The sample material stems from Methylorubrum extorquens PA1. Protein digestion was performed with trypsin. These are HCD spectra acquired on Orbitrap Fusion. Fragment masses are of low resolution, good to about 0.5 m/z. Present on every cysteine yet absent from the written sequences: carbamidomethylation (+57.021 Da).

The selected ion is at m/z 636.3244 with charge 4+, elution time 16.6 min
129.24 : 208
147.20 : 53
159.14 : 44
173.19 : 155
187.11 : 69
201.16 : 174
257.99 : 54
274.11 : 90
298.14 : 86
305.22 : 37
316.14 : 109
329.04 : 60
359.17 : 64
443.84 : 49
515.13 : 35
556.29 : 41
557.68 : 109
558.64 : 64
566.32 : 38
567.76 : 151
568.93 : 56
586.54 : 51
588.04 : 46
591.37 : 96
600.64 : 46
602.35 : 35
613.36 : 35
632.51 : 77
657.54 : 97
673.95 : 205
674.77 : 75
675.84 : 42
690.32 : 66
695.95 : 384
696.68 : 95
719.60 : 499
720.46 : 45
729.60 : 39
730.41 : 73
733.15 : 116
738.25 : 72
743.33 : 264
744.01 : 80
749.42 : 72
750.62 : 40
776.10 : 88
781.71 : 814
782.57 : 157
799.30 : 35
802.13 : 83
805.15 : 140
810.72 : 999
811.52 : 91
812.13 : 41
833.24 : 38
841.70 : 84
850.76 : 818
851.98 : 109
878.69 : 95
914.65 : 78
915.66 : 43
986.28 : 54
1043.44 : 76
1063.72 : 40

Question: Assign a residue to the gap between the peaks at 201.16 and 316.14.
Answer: Gap 114.98: aspartate (D), residue mass 115.03.

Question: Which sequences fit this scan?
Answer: LSDAADAAKPGAKPDAGKESAGASASAK
Probability: 99%

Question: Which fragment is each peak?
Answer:
- y1, 147.20
- y3, 305.22
- y7, 591.37
- y9, 749.42
- y10, 878.69
- y12, 1063.72
- y15^2, 673.95
- y18^2, 802.13
- y19^2, 850.76
- y20^2, 914.65
- y22^3, 657.54
- y24^3, 719.60
- y25^3, 743.33
- y26^3, 781.71
- y27^3, 810.72
- b2, 201.16
- b3, 316.14
- b18^2, 833.24
- y1-18, 129.24
- y19-18^2, 841.70
- b3-18, 298.14
- a2, 173.19
- y13^2 or y19^3, 567.76
- y23^3 or b15-18^2, 695.95
- y9 isotope, 750.62